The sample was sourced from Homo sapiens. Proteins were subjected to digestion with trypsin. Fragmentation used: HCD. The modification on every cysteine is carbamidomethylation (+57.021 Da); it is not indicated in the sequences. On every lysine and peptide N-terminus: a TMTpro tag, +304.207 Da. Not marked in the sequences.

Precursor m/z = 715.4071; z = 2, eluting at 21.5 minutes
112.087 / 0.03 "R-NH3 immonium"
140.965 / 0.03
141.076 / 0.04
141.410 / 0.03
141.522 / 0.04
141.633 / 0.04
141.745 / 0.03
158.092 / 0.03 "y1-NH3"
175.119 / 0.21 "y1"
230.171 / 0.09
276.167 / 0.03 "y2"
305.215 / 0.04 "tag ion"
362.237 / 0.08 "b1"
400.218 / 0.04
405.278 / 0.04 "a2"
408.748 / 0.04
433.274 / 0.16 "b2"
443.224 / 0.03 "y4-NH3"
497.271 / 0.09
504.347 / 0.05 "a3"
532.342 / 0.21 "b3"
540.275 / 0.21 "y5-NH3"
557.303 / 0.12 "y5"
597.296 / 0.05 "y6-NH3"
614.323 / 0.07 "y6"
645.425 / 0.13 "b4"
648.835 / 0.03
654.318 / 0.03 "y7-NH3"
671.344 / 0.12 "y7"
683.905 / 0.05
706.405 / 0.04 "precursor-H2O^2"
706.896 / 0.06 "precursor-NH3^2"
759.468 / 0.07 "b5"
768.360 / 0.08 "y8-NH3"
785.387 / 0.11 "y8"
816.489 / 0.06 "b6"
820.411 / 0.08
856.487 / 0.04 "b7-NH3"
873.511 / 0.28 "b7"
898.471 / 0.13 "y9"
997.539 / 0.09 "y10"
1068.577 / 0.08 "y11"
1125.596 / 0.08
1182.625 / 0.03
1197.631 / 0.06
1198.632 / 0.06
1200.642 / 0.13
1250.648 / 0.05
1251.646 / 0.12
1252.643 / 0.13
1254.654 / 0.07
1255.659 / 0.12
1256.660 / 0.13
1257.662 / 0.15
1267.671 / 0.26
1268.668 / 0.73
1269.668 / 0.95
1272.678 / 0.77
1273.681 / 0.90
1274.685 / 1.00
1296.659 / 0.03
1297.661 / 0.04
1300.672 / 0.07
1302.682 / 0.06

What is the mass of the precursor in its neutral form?
M = (m/z − 1.00728) × 2 = 1428.800 Da.

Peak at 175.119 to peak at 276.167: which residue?
Peak-to-peak difference 101.048; matches threonine (T), residue mass 101.048.

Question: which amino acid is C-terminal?
Arginine, written R.

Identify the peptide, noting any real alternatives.
GAVLNGGPPSTR
Est. probability: 0.99

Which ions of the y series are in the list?
y1, y2, y5, y6, y7, y8, y9, y10 and y11.

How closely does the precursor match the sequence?
The error is -0.9 ppm relative to the theoretical m/z of 715.4078.

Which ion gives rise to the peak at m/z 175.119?
The peak at m/z 175.119 is the ion y1, which here means the last residue (R), charge 1+.

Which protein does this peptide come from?
E3 ubiquitin-protein ligase RNF220 (RNF220, Q5VTB9), residues 433 to 444.